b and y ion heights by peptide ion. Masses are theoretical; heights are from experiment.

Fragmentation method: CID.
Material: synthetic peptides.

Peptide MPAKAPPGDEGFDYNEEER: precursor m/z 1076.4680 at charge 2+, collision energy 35
428.233 <11> [b_4+] 433.204 <2> [y_3+] 499.270 <29> [b_5+] 562.247 <1> [y_4+] 676.290 <2> [y_5+] 778.810 <2> [y_13++] 827.337 <44> [y_14++] 839.353 <31> [y_6+] 862.855 <4> [y_15++] 865.424 <21> [b_9+]
926.903 <30> [y_16++] 954.380 <4> [y_7+] 962.421 <16> [y_17++] 994.466 <5> [b_10+] 1010.948 <4> [y_18++] 1101.448 <2> [y_8+] 1158.470 <8> [y_9+] 1198.556 <2> [b_12+] 1287.512 <32> [y_10+] 1313.583 <17> [b_13+]
1402.539 <2> [y_11+] 1459.561 <15> [y_12+] 1476.646 <1> [b_14+] 1556.614 <12> [y_13+] 1653.666 <100> [y_14+] 1719.732 <2> [b_16+] 1724.703 <22> [y_15+] 1848.775 <2> [b_17+] 1852.798 <2> [y_16+] 1977.817 <2> [b_18+]

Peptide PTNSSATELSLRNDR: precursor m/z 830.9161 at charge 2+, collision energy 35
290.146 <3> [y_2+] 313.151 <4> [b_3+] 400.183 <5> [b_4+] 404.189 <9> [y_3+] 437.249 <3> [y_7++] 487.215 <10> [b_5+] 501.770 <4> [y_8++] 552.294 <4> [y_9++] 558.252 <3> [b_6+] 560.290 <2> [y_4+]
587.812 <5> [y_10++] 629.325 <2> [b_12++] 631.328 <8> [y_11++] 659.299 <3> [b_7+] 673.374 <4> [y_5+] 674.844 <9> [y_12++] 686.347 <2> [b_13++] 731.866 <15> [y_13++] 743.860 <27> [b_14++] 760.406 <6> [y_6+]
782.390 <17> [y_14++] 788.342 <10> [b_8+] 873.490 <15> [y_7+] 901.426 <2> [b_9+] 988.458 <2> [b_10+] 1002.533 <2> [y_8+] 1103.580 <2> [y_9+] 1174.617 <14> [y_10+] 1257.643 <9> [b_12+] 1261.650 <2> [y_11+]
1371.686 <5> [b_13+] 1486.713 <100> [b_14+]

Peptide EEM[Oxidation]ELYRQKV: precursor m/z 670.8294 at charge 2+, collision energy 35
246.181 <7> [y_2+] 259.092 <21> [b_2+] 374.240 <10> [y_3+] 406.128 <10> [b_3+] 468.269 <17> [y_7++] 484.213 <10> [b_7++] 530.341 <48> [y_4+] 535.170 <24> [b_4+] 541.787 <66> [y_8++] 548.242 <17> [b_8++]
606.308 <72> [y_9++] 612.290 <100> [b_9++] 648.255 <45> [b_5+] 693.404 <52> [y_5+] 806.488 <31> [y_6+] 811.318 <21> [b_6+] 935.531 <14> [y_7+] 967.419 <31> [b_7+] 1082.566 <7> [y_8+] 1095.478 <31> [b_8+]

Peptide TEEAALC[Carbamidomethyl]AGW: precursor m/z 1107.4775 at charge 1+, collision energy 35
360.140 <2> [b_3+] 431.177 <4> [b_4+] 493.186 <40> [y_4+] 502.214 <8> [b_5+] 606.270 <34> [y_5+] 615.298 <31> [b_6+] 677.308 <18> [y_6+] 748.345 <16> [y_7+] 775.329 <52> [b_7+] 846.366 <100> [b_8+]
877.387 <24> [y_8+] 903.388 <98> [b_9+]

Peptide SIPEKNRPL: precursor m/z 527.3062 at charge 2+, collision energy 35
427.219 <100> [b_4+] 461.759 <2> [b_8++] 499.299 <3> [y_4+] 627.394 <2> [y_5+] 853.489 <9> [y_7+]

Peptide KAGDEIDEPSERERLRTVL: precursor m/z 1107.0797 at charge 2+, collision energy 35
372.188 <2> [b_4+] 488.319 <4> [y_4+] 501.230 <2> [b_5+] 586.349 <2> [y_9++] 601.403 <6> [y_5+] 614.314 <4> [b_6+] 678.391 <24> [y_11++] 728.831 <3> [b_13++] 729.341 <80> [b_7+] 742.913 <47> [y_12++]
757.504 <15> [y_6+] 800.426 <3> [y_13++] 806.882 <2> [b_14++] 856.968 <14> [y_14++] 858.384 <21> [b_8+] 863.424 <1> [b_15++] 886.547 <7> [y_7+] 921.489 <100> [y_15++] 941.474 <10> [b_16++] 955.437 <2> [b_9+]
979.003 <6> [y_16++] 991.998 <1> [b_17++] 1007.514 <15> [y_17++] 1041.532 <18> [b_18++] 1042.648 <31> [y_8+] 1171.691 <13> [y_9+] 1258.723 <3> [y_10+] 1327.612 <11> [b_12+] 1355.775 <34> [y_11+] 1456.655 <11> [b_13+]
1484.818 <74> [y_12+] 1612.756 <2> [b_14+]

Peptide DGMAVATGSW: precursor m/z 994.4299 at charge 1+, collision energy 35
304.096 <1> [b_3+] 349.151 <1> [y_3+] 375.133 <5> [b_4+] 450.198 <8> [y_4+] 474.202 <12> [b_5+] 521.235 <45> [y_5+] 545.239 <28> [b_6+] 620.304 <19> [y_6+] 646.286 <41> [b_7+] 691.341 <13> [y_7+]
703.308 <25> [b_8+] 790.340 <100> [b_9+] 822.381 <3> [y_8+] 879.403 <1> [y_9+]

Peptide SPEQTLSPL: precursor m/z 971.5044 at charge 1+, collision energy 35
314.135 <1> [b_3+] 442.193 <9> [b_4+] 543.241 <11> [b_5+] 656.325 <43> [b_6+] 658.377 <4> [y_6+] 743.357 <100> [b_7+] 787.420 <1> [y_7+] 840.410 <7> [b_8+]

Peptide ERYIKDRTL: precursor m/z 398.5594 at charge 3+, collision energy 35
132.102 <1> [y_1+] 233.150 <1> [y_2+] 281.653 <6> [b_4++] 286.151 <4> [b_2+] 316.690 <13> [y_5++] 345.700 <7> [b_5++] 373.232 <10> [y_6++] 389.251 <28> [y_3+] 449.214 <24> [b_3+] 454.764 <10> [y_7++]
481.264 <3> [b_7++] 504.278 <100> [y_4+] 531.788 <16> [b_8++] 532.814 <3> [y_8++] 562.298 <46> [b_4+] 632.373 <24> [y_5+]

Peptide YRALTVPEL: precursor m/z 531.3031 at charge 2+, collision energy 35
261.145 <3> [y_2+] 358.197 <92> [y_3+] 401.235 <5> [b_7++] 457.266 <8> [y_4+] 465.756 <21> [b_8++] 504.293 <4> [b_4+] 558.313 <2> [y_5+] 605.341 <5> [b_5+] 704.409 <100> [b_6+] 742.435 <1> [y_7+]
930.504 <7> [b_8+]

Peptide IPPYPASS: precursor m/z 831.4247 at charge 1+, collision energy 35
308.197 <2> [b_3+] 361.172 <35> [y_4+] 471.260 <44> [b_4+] 524.235 <2> [y_5+] 568.313 <3> [b_5+] 621.288 <44> [y_6+] 639.350 <10> [b_6+] 718.341 <100> [y_7+] 726.382 <15> [b_7+]